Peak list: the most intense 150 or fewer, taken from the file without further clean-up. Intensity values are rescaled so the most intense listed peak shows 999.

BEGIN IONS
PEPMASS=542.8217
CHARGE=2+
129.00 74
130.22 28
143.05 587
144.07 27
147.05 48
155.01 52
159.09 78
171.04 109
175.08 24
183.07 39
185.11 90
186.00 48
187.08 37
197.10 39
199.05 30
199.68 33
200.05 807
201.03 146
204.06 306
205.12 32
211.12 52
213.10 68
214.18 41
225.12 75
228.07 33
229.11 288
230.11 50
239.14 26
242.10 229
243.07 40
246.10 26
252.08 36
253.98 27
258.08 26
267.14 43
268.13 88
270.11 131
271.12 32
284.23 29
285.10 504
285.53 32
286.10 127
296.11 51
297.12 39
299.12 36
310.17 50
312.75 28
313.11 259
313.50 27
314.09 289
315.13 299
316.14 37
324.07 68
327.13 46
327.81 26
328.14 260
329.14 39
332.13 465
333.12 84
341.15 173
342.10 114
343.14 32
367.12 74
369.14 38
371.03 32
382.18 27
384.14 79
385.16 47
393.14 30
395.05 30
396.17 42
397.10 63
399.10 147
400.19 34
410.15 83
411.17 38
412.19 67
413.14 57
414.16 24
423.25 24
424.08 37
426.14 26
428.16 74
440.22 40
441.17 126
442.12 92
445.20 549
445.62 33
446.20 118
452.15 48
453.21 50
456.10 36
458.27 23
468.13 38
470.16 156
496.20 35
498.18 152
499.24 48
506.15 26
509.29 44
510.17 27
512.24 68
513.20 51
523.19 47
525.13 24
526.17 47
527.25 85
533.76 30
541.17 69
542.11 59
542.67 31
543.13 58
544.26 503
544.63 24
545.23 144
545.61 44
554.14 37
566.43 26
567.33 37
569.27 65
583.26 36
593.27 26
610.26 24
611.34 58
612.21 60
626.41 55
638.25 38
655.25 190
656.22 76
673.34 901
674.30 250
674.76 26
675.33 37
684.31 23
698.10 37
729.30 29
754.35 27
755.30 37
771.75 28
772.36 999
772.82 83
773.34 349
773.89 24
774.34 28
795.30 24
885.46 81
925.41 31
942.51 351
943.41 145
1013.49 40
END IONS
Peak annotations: 147.05 is y1, 204.06 is y2, 332.13 is y3, 445.20 is y4, 673.34 is y6, 772.36 is y7, 885.46 is y8, 942.51 is y9, 1013.49 is y10, 143.05 is b2, 200.05 is b3, 313.11 is b4, 412.19 is b5, 129.00 is y1-H2O, 314.09 is y3-H2O, 315.13 is y3-NH3, 428.16 is y4-NH3, 527.25 is y5-NH3, 328.14 is y6-H2O++, 754.35 is y7-H2O, 523.19 is b6-H2O, 285.10 is a4, 674.30 is y6 isotope, 943.41 is y9 isotope
Assignment: AAGLVEVLQGK
Posterior probability: 99%
Mods: none
Calculated mass: 1083.6288 Da
Mass error: +0.0 ppm
Share of listed intensity explained: 49%
Cleavages seen: 9 of 10
Protein: Beta-Ig-H3/fasciclin (Tery_3373, Q10Z49)
Protein's organism: Trichodesmium erythraeum
Neutral mass: 1083.629 Da
Residues whose order the peaks leave open: E6-V7

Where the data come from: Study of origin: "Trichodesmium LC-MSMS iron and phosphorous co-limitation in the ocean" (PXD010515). Sample from Trichodesmium erythraeum IMS101. Conditions of this sample: strain: IMS101. For digestion, trypsin was used. The data come from Orbitrap Fusion. Fragment m/z values are accurate only to about 0.5.